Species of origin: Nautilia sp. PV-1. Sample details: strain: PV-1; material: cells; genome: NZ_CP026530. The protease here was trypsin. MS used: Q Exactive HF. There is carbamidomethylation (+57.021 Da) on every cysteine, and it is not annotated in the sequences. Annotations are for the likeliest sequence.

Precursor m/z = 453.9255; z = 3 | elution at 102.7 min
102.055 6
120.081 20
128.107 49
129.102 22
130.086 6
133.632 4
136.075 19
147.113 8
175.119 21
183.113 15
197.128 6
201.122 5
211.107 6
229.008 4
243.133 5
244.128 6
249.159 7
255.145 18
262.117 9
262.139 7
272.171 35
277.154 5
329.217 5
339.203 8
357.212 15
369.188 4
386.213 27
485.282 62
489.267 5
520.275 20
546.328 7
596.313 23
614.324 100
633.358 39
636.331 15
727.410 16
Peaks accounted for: y1 at 175.119, y2 at 272.171, y3 at 386.213, y4 at 485.282, y5 at 614.324, y6 at 727.410, b2 at 244.128, b3 at 357.212, b4 at 520.275, b5 at 633.358, y2-NH3 at 255.145, y3-NH3 at 369.188, y5-H2O at 596.313, b3-H2O at 339.203, a3 at 329.217, IE internal at 243.133, LY-CO internal at 249.159, LY internal at 277.154, immonium E at 102.055, immonium Y at 136.075
ID: DKLYLIEVNPR (99%)
Mods: none; Calculated monoisotopic mass: 1358.7558 Da; Share of listed intensity explained: 70%; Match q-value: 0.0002; Order not shown by the fragments: D1-K2